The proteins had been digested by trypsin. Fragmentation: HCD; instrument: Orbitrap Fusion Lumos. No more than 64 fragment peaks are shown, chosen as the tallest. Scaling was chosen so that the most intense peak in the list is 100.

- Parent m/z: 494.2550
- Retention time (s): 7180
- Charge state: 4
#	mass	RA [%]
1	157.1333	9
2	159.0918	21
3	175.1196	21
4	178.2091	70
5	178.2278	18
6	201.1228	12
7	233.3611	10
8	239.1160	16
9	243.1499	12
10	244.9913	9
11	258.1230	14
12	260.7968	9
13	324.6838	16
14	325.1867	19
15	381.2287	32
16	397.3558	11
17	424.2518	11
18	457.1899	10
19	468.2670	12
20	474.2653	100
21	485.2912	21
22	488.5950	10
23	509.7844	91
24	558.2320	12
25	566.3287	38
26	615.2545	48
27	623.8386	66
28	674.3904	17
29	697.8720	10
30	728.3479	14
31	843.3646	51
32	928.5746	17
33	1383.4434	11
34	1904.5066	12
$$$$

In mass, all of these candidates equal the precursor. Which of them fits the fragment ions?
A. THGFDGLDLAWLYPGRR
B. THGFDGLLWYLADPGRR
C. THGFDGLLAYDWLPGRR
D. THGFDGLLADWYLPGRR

Result: A, THGFDGLDLAWLYPGRR. b and y ions with a match: 14 for A, 9 for B, 8 for C and 10 for D.

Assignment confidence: almost certain
Ions assigned:
immonium W: 159.0918
y1: 175.1196
b2: 239.1160
y4++: 243.1499
int. AW: 258.1230
y5++: 324.6838
y6++: 381.2287
y4-NH3: 468.2670
y7++: 474.2653
y4: 485.2912
y8++: 509.7844
b5: 558.2320
y9++: 566.3287
b6: 615.2545
y10++: 623.8386
b7: 728.3479
b8: 843.3646